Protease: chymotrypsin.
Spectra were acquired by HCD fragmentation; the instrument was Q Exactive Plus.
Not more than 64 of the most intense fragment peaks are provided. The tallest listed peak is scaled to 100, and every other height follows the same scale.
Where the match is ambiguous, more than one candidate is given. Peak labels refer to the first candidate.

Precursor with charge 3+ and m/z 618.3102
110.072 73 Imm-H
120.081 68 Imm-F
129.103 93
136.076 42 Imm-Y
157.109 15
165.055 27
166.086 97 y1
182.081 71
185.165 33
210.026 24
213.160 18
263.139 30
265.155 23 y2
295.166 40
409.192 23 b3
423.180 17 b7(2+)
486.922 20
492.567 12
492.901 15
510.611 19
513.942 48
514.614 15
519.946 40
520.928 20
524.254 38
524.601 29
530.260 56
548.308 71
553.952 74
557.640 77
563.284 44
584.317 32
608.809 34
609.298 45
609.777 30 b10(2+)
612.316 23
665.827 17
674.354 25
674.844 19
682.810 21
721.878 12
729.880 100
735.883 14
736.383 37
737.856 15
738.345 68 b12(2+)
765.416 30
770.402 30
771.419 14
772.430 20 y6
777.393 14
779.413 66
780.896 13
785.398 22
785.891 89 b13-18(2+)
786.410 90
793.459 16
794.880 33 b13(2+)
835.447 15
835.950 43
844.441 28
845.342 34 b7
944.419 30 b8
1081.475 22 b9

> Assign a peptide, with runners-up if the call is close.
1) RHDSGYEVHHQ[Deamidated]KLVF: high, 95%